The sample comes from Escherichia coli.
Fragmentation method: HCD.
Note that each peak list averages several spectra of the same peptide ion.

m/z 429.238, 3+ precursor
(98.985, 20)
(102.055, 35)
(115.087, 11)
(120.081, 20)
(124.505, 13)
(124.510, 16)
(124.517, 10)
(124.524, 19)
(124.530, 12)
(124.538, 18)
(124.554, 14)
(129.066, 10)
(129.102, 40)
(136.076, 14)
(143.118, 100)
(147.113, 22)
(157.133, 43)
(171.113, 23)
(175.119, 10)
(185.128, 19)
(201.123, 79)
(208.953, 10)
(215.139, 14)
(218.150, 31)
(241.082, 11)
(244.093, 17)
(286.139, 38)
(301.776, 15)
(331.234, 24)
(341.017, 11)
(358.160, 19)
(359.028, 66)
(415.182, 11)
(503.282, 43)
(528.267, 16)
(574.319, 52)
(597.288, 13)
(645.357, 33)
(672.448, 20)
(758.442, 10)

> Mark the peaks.
y1 +K (147.113) | y2 +A (218.150) | y3 +L (331.234) | y5 +GD (503.282) | y6 +A (574.319) | y7 +A (645.357) | y8 +L (758.442) | b2 +GL (171.113) | b3 +D (286.139) | b5 +IE (528.267) | y1-18 (129.102) | y2-17 (201.123) | a2 (143.118) | internal AG (129.066) | internal LA-28 (157.133) | internal LA (185.128) | internal AGD (244.093) | internal DIE (358.160) | imm(E) (102.055)

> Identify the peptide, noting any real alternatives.
GLDIELAAGDLAK
Probability: 99%
Other possibilities: -

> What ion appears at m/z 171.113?
m/z 171.113, ion b2, the first 2 residues (GL), charge 1+.

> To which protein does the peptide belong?
Cys-tRNA(Pro)/Cys-tRNA(Cys) deacylase YbaK (ybaK, P0AAR3), residues 134 to 146.